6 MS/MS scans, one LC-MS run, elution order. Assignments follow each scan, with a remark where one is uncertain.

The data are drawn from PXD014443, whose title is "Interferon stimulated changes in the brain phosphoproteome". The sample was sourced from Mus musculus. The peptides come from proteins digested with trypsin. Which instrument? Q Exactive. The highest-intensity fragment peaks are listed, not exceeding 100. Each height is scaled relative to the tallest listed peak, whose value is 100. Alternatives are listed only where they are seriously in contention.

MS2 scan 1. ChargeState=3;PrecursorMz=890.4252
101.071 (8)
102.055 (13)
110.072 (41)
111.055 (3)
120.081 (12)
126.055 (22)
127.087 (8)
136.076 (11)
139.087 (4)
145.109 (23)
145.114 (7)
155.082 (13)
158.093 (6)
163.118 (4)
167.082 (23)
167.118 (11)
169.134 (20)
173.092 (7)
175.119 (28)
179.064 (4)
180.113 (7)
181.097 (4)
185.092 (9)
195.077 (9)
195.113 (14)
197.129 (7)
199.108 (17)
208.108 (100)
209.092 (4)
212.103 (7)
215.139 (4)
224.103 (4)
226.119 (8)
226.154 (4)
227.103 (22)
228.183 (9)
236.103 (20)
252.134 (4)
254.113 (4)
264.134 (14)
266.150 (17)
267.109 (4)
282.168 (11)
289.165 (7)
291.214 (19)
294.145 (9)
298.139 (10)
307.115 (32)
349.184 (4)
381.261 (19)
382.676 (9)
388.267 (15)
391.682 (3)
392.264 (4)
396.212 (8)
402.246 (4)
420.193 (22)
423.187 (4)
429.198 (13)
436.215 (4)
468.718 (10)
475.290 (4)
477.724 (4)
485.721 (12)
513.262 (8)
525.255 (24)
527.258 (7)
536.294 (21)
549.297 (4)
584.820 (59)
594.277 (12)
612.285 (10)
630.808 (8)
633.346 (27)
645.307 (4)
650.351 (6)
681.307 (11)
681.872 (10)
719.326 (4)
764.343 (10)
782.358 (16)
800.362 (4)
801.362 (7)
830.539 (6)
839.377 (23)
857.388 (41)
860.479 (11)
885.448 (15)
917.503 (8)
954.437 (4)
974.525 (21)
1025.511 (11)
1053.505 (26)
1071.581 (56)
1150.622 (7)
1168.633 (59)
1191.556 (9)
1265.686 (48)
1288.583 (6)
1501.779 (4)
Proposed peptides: {"[+144.1021]-HNESSTGPVSS[+79.9663]PPPPGGPLTLSSSR": 0.75, "[+144.1021]-HNESSTGPVS[+79.9663]SPPPPGGPLTLSSSR": 0.25}
Protein's organism: Mus musculus; Neutral mass: 2668.254 Da
Identified fragments for the leading candidate:
102.055 → immonium E
110.072 → immonium H
127.087 → int. GP-CO
145.109 → tag ion
155.082 → int. GP
158.093 → y1-NH3
167.118 → int. PP-CO
169.134 → int. PV-CO
175.119 → y1
195.113 → int. PP
197.129 → int. PV
212.103 → int. PGG
215.139 → int. LT
252.134 → int. PPG
266.150 → y5-H2O++
282.168 → b1
349.184 → y3
391.682 → b6-H2O++
396.212 → b2
420.193 → b7-H2O++
429.198 → b7++
436.215 → y4
468.718 → b8-H2O++
477.724 → b8++
525.255 → b3
527.258 → b9++
536.294 → y11++
549.297 → y5
584.820 → y12++
594.277 → b4-H2O
612.285 → b4
633.346 → y13++
650.351 → y6
681.307 → b5-H2O
681.872 → y14++
782.358 → b6-H2O
800.362 → b6
839.377 → b7-H2O
857.388 → b7
860.479 → y8
917.503 → y9
954.437 → b8
974.525 → y10
1025.511 → a9
1053.505 → b9
1071.581 → y11
1150.622 → y12-H2O
1168.633 → y12
1265.686 → y13

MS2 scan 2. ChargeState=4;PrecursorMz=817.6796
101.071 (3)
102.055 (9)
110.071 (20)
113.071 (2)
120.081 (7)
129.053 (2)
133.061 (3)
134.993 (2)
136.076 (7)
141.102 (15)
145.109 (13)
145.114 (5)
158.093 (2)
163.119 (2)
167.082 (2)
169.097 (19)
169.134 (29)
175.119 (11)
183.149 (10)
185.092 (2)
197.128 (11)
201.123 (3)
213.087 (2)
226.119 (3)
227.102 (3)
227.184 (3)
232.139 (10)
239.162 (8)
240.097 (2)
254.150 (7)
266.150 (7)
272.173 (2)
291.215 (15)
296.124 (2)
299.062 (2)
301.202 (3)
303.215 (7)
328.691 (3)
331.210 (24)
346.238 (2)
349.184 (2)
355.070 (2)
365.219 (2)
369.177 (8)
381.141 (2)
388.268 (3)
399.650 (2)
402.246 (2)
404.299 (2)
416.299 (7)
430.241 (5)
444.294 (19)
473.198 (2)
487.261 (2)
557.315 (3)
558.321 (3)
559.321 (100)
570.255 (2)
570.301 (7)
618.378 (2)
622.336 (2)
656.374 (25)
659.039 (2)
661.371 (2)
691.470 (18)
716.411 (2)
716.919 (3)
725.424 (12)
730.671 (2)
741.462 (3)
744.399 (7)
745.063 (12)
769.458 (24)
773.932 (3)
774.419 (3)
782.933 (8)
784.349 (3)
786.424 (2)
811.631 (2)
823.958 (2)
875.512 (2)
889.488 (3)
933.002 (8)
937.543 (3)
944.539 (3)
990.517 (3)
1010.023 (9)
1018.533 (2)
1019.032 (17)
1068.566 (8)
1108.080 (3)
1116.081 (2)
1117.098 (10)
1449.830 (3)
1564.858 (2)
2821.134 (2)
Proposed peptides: {"[+144.1021]-SVIDPIPAPVGDSNVDSGAK[+144.1021]SS[+79.9663]DK[+144.1021]QK[+144.1021]": 0.45, "[+144.1021]-SVIDPIPAPVGDSNVDS[+79.9663]GAK[+144.1021]SSDK[+144.1021]QK[+144.1021]": 0.30, "[+144.1021]-SVIDPIPAPVGDSNVDSGAK[+144.1021]S[+79.9663]SDK[+144.1021]QK[+144.1021]": 0.20}
Protein's organism: Mus musculus; Neutral mass: 3266.689 Da
Identified fragments for the leading candidate:
101.071 → immonium Q
141.102 → int. PA-CO
145.109 → tag ion
169.097 → int. PA
169.134 → int. PV-CO
185.092 → int. DP-CO
197.128 → int. PV
213.087 → int. DP
232.139 → b1
254.150 → int. PVG
266.150 → int. PAP
291.215 → y1
303.215 → a2
331.210 → b2
346.238 → y3++
365.219 → int. PAPV
369.177 → int. PVGD
402.246 → y2-NH3
416.299 → a3
444.294 → b3
559.321 → b4
570.255 → int. PVGDSN
656.374 → b5
691.470 → y3
725.424 → y10-H3PO4++
741.462 → a6
769.458 → b6
782.933 → y11-H3PO4++
875.512 → y5-H3PO4
889.488 → y13-H3PO4++
933.002 → y14-H3PO4++
937.543 → b8
990.517 → y15-H3PO4++
1019.032 → y16-H3PO4++
1068.566 → y17-H3PO4++
1117.098 → y18-H3PO4++
1449.830 → y10-H3PO4
1564.858 → y11-H3PO4

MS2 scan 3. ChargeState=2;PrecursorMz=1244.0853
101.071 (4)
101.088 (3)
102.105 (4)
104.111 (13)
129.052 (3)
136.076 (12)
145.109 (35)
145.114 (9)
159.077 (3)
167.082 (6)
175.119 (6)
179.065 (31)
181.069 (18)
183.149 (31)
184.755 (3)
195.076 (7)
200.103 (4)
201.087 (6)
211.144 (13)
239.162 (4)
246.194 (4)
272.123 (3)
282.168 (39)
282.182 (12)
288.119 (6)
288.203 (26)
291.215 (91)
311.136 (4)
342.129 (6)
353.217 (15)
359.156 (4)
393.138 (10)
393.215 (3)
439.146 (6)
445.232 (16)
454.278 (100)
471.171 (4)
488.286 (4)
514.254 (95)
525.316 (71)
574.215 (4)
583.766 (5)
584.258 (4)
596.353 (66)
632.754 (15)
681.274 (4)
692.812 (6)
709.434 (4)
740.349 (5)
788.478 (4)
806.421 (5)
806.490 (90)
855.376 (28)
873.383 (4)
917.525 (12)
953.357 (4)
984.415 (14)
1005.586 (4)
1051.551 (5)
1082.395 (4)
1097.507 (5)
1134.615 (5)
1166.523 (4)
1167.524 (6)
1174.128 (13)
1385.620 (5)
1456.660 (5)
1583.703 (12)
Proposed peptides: {"[+144.1021]-HYS[+79.9663]PEDELSAEAQPIAAYK[+144.1021]": 0.99}
Explained intensity: 78%; Bonds covered: 11 of 18; Neutral mass: 2486.156 Da; Order not shown by the fragments: S3-D6, L8-E11, A12-Q13
Identified fragments:
101.071 → immonium Q
136.076 → immonium Y
145.109 → tag ion
159.077 → int. SA
183.149 → int. PI-CO
200.103 → int. AQ
201.087 → int. AE
211.144 → int. PI
272.123 → int. AEA
282.168 → b1
282.182 → int. PIA
288.119 → int. SAE
291.215 → y1
342.129 → int. PED
353.217 → int. PIAA
359.156 → int. SAEA
445.232 → b2
454.278 → y2
471.171 → int. PEDE
514.254 → b3-H3PO4
525.316 → y3
584.258 → int. PEDEL
596.353 → y4
632.754 → b9-H2O++
692.812 → b11-H3PO4++
709.434 → y5
740.349 → b5-H3PO4
806.490 → y6
855.376 → b6-H3PO4
917.525 → y7-NH3
953.357 → b6
984.415 → b7-H3PO4
1005.586 → y8
1082.395 → b7
1097.507 → b8-H3PO4
1583.703 → b13-H3PO4

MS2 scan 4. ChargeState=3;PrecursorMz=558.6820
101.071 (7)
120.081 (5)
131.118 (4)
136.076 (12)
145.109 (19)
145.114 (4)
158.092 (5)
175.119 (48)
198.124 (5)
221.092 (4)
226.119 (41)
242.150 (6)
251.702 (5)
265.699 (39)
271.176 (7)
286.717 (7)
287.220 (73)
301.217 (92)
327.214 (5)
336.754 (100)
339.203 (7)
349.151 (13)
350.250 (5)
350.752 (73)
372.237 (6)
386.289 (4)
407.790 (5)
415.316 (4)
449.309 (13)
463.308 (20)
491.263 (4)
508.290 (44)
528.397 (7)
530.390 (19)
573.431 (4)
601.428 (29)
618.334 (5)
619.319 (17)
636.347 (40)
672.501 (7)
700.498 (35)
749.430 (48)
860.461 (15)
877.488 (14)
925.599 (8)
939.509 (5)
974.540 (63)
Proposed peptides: {"[+144.1021]-IK[+144.1021]AVPQLQGYLR": 0.99}
Explained intensity: 75%; Bonds covered: 8 of 11; Protein's organism: Mus musculus; Neutral mass: 1673.024 Da; Order not shown by the fragments: I1-K2, G9-L11
Identified fragments:
101.071 → immonium Q
136.076 → immonium Y
145.109 → tag ion
158.092 → y1-NH3
175.119 → y1
198.124 → int. PQ-CO
221.092 → int. GY
226.119 → int. PQ
242.150 → int. QL
265.699 → b2++
271.176 → y2-NH3
301.217 → b3++
339.203 → int. PQL
349.151 → int. QGY
350.752 → b4++
463.308 → b6++
491.263 → y4-NH3
508.290 → y4
530.390 → b2
573.431 → a3
601.428 → b3
619.319 → y5-NH3
636.347 → y5
672.501 → a4
700.498 → b4
749.430 → y6
860.461 → y7-NH3
877.488 → y7
925.599 → b6
974.540 → y8

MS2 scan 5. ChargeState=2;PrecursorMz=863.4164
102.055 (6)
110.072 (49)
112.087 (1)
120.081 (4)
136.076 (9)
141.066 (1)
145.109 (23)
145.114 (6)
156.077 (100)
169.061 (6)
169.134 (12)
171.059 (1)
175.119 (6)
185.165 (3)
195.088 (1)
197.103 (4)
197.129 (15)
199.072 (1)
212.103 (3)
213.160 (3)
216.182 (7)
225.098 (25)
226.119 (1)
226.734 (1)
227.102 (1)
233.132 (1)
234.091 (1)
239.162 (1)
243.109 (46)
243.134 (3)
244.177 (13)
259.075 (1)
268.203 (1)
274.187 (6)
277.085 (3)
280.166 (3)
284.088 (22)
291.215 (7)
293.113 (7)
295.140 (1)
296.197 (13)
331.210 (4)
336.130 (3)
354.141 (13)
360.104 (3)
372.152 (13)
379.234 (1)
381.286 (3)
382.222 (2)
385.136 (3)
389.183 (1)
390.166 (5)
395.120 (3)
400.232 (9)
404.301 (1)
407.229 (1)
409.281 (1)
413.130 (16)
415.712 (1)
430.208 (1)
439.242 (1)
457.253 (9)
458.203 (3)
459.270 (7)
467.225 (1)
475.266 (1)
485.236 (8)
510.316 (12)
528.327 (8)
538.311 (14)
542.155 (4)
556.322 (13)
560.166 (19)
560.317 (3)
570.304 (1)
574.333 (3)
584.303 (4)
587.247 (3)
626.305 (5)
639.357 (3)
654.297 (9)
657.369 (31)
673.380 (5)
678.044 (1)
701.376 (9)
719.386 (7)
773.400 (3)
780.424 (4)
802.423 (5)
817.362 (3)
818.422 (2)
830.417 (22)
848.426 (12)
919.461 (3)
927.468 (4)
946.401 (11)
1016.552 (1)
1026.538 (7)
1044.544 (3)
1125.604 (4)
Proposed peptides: {"[+144.1021]-VSS[+79.9663]GVYEPVVIESH": 0.98}
Explained intensity: 61%; Bonds covered: 10 of 13; Protein's organism: Mus musculus; Neutral mass: 1724.818 Da; Order not shown by the fragments: S3-V5, P8-V9
Identified fragments:
102.055 → immonium E
110.072 → immonium H
136.076 → immonium Y
145.109 → tag ion
156.077 → y1
169.134 → int. PV-CO
185.165 → int. VI-CO
197.129 → int. PV
213.160 → int. VI
216.182 → a1
225.098 → y2-H2O
227.102 → int. EP
243.109 → y2
243.134 → int. IE
244.177 → b1
293.113 → int. YE
296.197 → int. PVV
331.210 → b2
354.141 → y3-H2O
372.152 → y3
390.166 → int. YEP
400.232 → b3-H3PO4
409.281 → int. PVVI
457.253 → b4-H3PO4
467.225 → y4-H2O
485.236 → y4
556.322 → b5-H3PO4
584.303 → y5
626.305 → a5
654.297 → b5
719.386 → b6-H3PO4
780.424 → y7
817.362 → b6
848.426 → b7-H3PO4
946.401 → b7
1044.544 → b9-H3PO4

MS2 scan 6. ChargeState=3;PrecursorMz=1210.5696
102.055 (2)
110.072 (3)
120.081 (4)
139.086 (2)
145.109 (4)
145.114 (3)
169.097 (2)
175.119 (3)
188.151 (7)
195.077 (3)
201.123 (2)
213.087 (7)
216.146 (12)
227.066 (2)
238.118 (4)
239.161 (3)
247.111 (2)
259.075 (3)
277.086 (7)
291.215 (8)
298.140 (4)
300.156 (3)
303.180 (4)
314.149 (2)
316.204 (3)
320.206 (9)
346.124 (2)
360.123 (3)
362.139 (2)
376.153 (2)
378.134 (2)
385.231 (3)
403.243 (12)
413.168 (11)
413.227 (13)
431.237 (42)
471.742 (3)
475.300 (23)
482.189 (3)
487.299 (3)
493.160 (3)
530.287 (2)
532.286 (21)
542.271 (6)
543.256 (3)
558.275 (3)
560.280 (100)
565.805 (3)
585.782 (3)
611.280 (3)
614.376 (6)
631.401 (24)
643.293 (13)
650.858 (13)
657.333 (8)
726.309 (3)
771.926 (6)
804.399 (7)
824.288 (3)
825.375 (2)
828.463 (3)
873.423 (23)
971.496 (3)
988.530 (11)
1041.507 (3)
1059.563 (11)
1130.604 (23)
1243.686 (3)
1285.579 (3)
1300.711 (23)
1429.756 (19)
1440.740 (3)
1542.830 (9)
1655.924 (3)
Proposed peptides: {"[+144.1021]-ASQEPFS[+79.9663]PAEDVM[+15.9949]ETDLLEGLAANQDRPSK[+144.1021]": 0.99}
Explained intensity: 86%; Bonds covered: 17 of 29; Neutral mass: 3628.687 Da; Order not shown by the fragments: S7-D16, N24-D26, P28-S29
Identified fragments:
102.055 → immonium E
120.081 → immonium F
145.109 → tag ion
169.097 → int. PA
188.151 → a1
216.146 → b1
247.111 → int. VM[+15.9949]
259.075 → int. M[+15.9949]E-H2O
277.086 → int. M[+15.9949]E
291.215 → y1
298.140 → int. PAE
300.156 → int. LEG
303.180 → b2
316.204 → y4++
346.124 → int. ETD
360.123 → int. M[+15.9949]ET-H2O
362.139 → int. DVM[+15.9949]
376.153 → int. VM[+15.9949]E
378.134 → int. M[+15.9949]ET
403.243 → a3
413.168 → int. PAED
413.227 → b3-H2O
431.237 → b3
475.300 → y3
493.160 → int. M[+15.9949]ETD
530.287 → y8++
532.286 → a4
542.271 → b4-H2O
543.256 → b4-NH3
560.280 → b4
565.805 → y9++
614.376 → y4-NH3
631.401 → y4
650.858 → y11++
657.333 → b5
771.926 → y13++
804.399 → b6
828.463 → y14++
873.423 → b7-H3PO4
971.496 → y7-NH3
988.530 → y7
1041.507 → b9-H3PO4
1059.563 → y8
1130.604 → y9
1243.686 → y10
1285.579 → b11-H3PO4
1300.711 → y11
1429.756 → y12
1542.830 → y13
1655.924 → y14